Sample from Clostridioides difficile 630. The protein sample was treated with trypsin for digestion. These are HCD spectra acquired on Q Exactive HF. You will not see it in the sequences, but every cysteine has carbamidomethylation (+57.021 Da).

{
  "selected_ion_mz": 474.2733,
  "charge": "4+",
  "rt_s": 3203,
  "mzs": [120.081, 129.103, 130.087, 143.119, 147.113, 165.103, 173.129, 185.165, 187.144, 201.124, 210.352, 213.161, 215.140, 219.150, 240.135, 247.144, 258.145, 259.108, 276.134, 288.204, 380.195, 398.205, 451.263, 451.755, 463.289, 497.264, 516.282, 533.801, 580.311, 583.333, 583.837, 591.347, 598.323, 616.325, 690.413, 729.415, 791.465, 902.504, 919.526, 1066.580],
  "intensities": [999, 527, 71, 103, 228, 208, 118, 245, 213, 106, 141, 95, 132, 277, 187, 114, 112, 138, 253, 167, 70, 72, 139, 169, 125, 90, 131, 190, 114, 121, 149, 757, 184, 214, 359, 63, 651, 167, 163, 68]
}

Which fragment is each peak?
147.113 → y1 +K
463.289 → y4 +STK
591.347 → y6 +GA
690.413 → y7 +V
791.465 → y8 +T
919.526 → y9 +Q
1066.580 → y10 +F
533.801 → y10(2+)
583.333 → y11(2+) +V
258.145 → b2 +EK
616.325 → b6
729.415 → b7 +I
129.103 → y1-18
130.087 → y1-17
902.504 → y9-17
451.263 → y9-18(2+)
451.755 → y9-17(2+)
240.135 → b2-18
398.205 → b4-18
598.323 → b6-18
173.129 → internal TV-28
185.165 → internal IV-28
187.144 → internal TI-28
201.124 → internal TV
213.161 → internal IV
215.140 → internal TI
219.150 → internal VF-28
247.144 → internal VF
276.134 → internal FQ
120.081 → Imm-F
583.837 → y11(2+) 13C

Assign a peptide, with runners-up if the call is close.
EKGTVTIVFQTVGASTKK (99%)

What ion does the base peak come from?
The signal at m/z 120.081 is annotated Imm-F: the immonium ion of phenylalanine.

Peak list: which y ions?
y1, y4, y6, y7, y8, y9, y10 and y11.